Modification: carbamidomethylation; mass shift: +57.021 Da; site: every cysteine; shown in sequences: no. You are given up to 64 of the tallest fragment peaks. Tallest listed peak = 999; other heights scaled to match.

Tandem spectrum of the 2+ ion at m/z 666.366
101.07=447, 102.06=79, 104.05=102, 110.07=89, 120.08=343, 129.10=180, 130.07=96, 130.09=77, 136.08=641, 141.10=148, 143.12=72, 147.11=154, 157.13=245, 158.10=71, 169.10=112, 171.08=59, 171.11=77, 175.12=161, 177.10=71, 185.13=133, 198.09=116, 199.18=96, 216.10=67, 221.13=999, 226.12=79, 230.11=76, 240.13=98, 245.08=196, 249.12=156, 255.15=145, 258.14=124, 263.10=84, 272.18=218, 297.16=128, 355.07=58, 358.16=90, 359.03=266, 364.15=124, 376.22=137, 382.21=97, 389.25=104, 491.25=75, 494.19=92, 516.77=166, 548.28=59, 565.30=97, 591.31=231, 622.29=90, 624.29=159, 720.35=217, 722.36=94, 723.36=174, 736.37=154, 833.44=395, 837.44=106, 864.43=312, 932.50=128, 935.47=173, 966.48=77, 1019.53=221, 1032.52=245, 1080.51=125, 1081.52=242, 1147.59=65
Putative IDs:
#1 ALQSVLESDTLR	good
Calculated monoisotopic mass: 1330.7092 Da
Matched intensity: 25%
Bonds covered: 8 of 11
Neutral mass: 1330.717 Da
Ion assignments:
101.07=447 immonium Q, 102.06=79 immonium E, 104.05=102 unknown, 110.07=89 unknown, 120.08=343 unknown, 129.10=180 unknown, 130.07=96 unknown, 130.09=77 unknown, 136.08=641 unknown, 141.10=148 unknown, 143.12=72 unknown, 147.11=154 unknown, 157.13=245 a2+, 158.10=71 unknown, 169.10=112 unknown, 171.08=59 unknown, 171.11=77 unknown, 175.12=161 y1+, 177.10=71 unknown, 185.13=133 b2+, 198.09=116 unknown, 199.18=96 unknown, 216.10=67 unknown, 221.13=999 unknown, 226.12=79 unknown, 230.11=76 unknown, 240.13=98 unknown, 245.08=196 unknown, 249.12=156 unknown, 255.15=145 unknown, 258.14=124 unknown, 263.10=84 unknown, 272.18=218 unknown, 297.16=128 unknown, 355.07=58 unknown, 358.16=90 unknown, 359.03=266 unknown, 364.15=124 unknown, 376.22=137 unknown, 382.21=97 b4-H2O+, 389.25=104 y3+, 491.25=75 unknown, 494.19=92 unknown, 516.77=166 unknown, 548.28=59 unknown, 565.30=97 y10-H2O++, 591.31=231 y5+, 622.29=90 unknown, 624.29=159 unknown, 720.35=217 y6+, 722.36=94 unknown, 723.36=174 unknown, 736.37=154 unknown, 833.44=395 y7+, 837.44=106 unknown, 864.43=312 unknown, 932.50=128 y8+, 935.47=173 unknown, 966.48=77 unknown, 1019.53=221 y9+, 1032.52=245 unknown, 1080.51=125 unknown, 1081.52=242 unknown, 1147.59=65 y10+

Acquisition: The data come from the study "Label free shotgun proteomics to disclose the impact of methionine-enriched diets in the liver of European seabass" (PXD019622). The analysed material came from Dicentrarchus labrax. The peptides result from digestion with trypsin. The measurements were made on Q Exactive.